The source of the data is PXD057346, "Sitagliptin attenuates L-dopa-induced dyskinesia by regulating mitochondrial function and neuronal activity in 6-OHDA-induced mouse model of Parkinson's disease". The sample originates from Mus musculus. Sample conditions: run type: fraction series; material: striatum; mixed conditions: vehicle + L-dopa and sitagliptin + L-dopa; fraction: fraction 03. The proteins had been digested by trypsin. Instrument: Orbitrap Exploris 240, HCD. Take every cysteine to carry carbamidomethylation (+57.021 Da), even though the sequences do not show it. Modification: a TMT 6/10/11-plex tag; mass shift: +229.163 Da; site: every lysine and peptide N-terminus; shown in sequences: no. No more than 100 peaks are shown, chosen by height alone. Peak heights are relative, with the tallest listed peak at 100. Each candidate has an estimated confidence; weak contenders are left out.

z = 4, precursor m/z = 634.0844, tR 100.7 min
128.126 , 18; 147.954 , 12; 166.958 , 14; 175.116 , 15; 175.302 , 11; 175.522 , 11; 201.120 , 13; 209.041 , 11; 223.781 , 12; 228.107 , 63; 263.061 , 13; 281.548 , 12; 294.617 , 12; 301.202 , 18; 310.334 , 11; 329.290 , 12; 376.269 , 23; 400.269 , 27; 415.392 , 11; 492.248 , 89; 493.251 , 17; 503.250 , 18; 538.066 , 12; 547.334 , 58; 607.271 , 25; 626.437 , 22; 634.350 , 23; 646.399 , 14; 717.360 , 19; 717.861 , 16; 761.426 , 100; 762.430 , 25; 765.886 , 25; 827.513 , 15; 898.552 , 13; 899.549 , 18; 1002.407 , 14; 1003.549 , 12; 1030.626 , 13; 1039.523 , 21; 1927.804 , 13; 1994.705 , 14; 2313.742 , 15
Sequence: AVFVDLEPTVIDEIRN[+0.9840]GPYR
Probability: 0.98
Modified residues: deamidation on N16
Chemical formula: C112[13C]4H182N27[15N]O35
Intensity explained: 55%
Bond coverage: 11 of 19
From protein: Tubulin alpha-4A chain (Tuba4a, P68368)
Position in protein: 65-84
Protein's organism: Mus musculus
Ion assignments: y1 = 175.116, y4 = 492.248, y5 = 607.271, y8++ = 503.250, y12++ = 717.360, y13++ = 765.886, b1 = 301.202, b2 = 400.269, b3 = 547.334, b4 = 646.399, b5 = 761.426, b7 = 1003.549, int. TV = 201.120, reporter ion = 128.126, y4 13C = 493.251, y12++ 13C = 717.861, b5 13C = 762.430